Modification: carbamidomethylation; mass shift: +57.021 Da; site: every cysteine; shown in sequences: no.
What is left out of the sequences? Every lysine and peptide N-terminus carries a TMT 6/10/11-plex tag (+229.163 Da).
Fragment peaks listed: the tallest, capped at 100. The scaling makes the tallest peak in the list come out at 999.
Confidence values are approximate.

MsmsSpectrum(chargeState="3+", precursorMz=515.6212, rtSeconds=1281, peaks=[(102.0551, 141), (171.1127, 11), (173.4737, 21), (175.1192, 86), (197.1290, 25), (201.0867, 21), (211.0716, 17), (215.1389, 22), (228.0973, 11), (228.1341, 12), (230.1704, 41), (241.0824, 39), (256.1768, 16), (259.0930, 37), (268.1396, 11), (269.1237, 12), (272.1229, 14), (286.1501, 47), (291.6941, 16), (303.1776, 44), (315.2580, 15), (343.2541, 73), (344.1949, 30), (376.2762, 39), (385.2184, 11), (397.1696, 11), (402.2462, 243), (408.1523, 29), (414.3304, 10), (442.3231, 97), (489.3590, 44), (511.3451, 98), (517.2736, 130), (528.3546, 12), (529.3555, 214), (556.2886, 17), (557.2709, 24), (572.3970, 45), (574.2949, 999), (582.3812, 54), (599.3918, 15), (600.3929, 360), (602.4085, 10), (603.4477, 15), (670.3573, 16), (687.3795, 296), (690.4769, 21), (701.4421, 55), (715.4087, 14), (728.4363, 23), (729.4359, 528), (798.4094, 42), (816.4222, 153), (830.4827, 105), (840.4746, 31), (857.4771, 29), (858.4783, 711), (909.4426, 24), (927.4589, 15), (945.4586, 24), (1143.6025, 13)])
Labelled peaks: immonium E = 102.0551; internal IG = 171.1127; y(1) = 175.1192; internal AE = 201.0867; internal VQ = 228.1341; intact tag = 230.1704; internal EE-H2O = 241.0824; internal EE = 259.0930; internal GDV = 272.1229; y(2)-NH3 = 286.1501; y(2) = 303.1776; a(1) = 315.2580; b(1) = 343.2541; y(6)^2+ = 344.1949; y(3)-NH3 = 385.2184; y(3) = 402.2462; a(2) = 414.3304; b(2) = 442.3231; b(3)-H2O = 511.3451; y(4) = 517.2736; b(3) = 529.3555; y(5)-H2O = 556.2886; y(5)-NH3 = 557.2709; a(4) = 572.3970; y(5) = 574.2949; b(4)-H2O = 582.3812; b(4) = 600.3929; y(6)-NH3 = 670.3573; y(6) = 687.3795; a(5) = 701.4421; b(5) = 729.4359; y(7)-H2O = 798.4094; y(7) = 816.4222; a(6) = 830.4827; b(6)-H2O = 840.4746; b(6) = 858.4783; y(8)-H2O = 927.4589; y(8) = 945.4586; b(9) = 1143.6025
Rank 1: LVSAEEIGDVQR 99%
Error: +0.6 ppm | Intensity explained: 92% | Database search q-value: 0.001 | Observed mass: 1543.842 Da | Stretches of unproven order: none

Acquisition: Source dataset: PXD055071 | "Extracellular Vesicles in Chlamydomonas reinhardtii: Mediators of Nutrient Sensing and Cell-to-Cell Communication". The sample analysed here came from Chlamydomonas reinhardtii. Conditions of this sample: material: extracellular vesicles from culture medium. Protease used: trypsin. The fragmentation method was HCD, and the measurements were made on Orbitrap Fusion.